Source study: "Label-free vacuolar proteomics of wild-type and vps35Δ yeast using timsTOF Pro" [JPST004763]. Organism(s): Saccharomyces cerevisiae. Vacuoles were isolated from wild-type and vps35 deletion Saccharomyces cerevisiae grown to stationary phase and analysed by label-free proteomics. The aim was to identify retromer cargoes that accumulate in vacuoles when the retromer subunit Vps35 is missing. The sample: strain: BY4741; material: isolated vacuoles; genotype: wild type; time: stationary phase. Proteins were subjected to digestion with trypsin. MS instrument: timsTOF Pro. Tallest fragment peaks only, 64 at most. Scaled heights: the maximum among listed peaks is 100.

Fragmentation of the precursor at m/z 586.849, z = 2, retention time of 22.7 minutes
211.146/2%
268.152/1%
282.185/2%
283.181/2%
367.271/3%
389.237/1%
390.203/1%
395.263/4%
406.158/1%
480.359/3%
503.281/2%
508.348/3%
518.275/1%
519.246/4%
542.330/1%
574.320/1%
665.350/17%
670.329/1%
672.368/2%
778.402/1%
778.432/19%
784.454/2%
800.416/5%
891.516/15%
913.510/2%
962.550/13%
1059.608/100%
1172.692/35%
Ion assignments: b2 (211.146); b3 (282.185); a4 (367.271); y3 (389.237); IFE internal (390.203); b4 (395.263); FEE internal (406.158); LIFE internal (503.281); b5 (508.348); y4 (518.275); IFEE internal (519.246); PALIF internal (542.330); y5 (665.350); y6 (778.432); b7 (784.454); y7 (891.516); b8 (913.510); y8 (962.550); y9 (1059.608); prec (1172.692)
What it could be:
#1 IPALIFEEIK - 0.99
Molecular formula: C57H93N11O15 | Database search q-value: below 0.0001 | Protein: Casein kinase II subunit alpha' (CKA2, P19454) | Protein's organism: Saccharomyces cerevisiae | Measured neutral mass: 1171.683 Da | Order not fixed by the main ion series: I9-K10